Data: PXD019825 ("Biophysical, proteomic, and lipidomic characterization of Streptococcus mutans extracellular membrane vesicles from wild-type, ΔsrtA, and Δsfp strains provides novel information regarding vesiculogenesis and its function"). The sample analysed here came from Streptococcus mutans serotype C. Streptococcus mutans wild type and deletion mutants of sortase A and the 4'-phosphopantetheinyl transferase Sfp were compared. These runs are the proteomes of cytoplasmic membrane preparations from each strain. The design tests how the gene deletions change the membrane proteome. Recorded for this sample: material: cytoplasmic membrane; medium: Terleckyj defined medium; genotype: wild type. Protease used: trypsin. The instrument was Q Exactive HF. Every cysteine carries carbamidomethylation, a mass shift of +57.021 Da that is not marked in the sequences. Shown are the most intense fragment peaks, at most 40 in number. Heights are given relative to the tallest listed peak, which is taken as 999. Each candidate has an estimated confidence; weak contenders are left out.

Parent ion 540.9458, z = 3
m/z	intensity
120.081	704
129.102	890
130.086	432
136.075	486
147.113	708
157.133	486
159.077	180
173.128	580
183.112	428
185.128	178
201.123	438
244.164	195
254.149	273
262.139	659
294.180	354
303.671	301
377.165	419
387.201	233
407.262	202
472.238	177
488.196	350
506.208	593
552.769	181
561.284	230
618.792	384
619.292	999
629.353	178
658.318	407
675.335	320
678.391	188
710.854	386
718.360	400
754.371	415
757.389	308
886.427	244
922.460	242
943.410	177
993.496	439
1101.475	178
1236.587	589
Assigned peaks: 147.113 y1 +K; 294.180 y2 +F; 407.262 y3 +L; 678.391 y5 +RD; 922.460 y7 +ED; 993.496 y8 +A; 561.284 y9^2+ +Q; 1236.587 y10 +D; 618.792 y10^2+; 675.335 y11^2+ +I; 710.854 y12^2+ +A; 754.371 y13^2+ +S; 201.123 b2 +LS; 129.102 y1-H2O; 130.086 y1-NH3; 552.769 y9-NH3^2+; 183.112 b2-H2O; 254.149 b3-H2O; 173.128 a2; 244.164 a3; 157.133 int. AI-CO; 159.077 int. SA; 185.128 int. AI; 120.081 F immonium
Peptide call: LSAIDQAEDRDLFK
Certainty: almost certain
Formula: C70H113N19O25 | Mass error: +0.0 ppm | Observed mass: 1619.816 Da | Order not shown by the fragments: E8-D9, R10-D11